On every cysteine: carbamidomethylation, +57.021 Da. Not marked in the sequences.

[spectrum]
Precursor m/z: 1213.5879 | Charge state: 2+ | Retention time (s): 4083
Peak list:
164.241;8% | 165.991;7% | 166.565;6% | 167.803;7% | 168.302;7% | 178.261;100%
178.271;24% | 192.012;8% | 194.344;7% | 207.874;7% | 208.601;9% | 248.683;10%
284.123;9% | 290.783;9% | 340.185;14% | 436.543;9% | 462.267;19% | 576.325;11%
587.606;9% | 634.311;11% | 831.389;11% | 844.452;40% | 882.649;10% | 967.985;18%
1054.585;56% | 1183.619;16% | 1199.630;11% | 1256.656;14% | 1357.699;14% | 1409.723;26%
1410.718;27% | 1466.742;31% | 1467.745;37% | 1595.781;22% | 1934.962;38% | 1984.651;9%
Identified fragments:
y4: 462.27
y6 +GN[Deamidated]: 634.31
y8 +PL: 844.45
y10 +PL: 1054.59
y11 +E: 1183.62
y13 +PE: 1409.72
y14 +G: 1466.74
y15 +E: 1595.78
y18 +PLE: 1934.96
y18^2: 967.99
b8: 831.39
internal EGP: 284.12
internal PLE: 340.19
y13 13C: 1410.72
y14 13C: 1467.75
Match: GAEYAPLEEGPEEPLPLGN[Deamidated]TSVR
Posterior probability: 90%
Molecular formula: C106H164N26O39; Monoisotopic mass: 2425.1649 Da; Precursor error: -1.5 ppm; Share of listed intensity explained: 56%; Backbone bonds with an ion: 9 of 22

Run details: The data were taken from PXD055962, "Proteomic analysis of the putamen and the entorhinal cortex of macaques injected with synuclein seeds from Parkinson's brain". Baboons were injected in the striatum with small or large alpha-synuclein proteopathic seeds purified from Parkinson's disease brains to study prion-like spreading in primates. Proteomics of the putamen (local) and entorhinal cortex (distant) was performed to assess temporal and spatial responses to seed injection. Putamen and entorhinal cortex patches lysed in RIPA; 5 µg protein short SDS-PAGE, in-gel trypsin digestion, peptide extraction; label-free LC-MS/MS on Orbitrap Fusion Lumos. Conditions of this sample: organism: Papio (baboon). Proteolysis was carried out with trypsin. MS2 spectra: HCD, acquired on Orbitrap Fusion Lumos.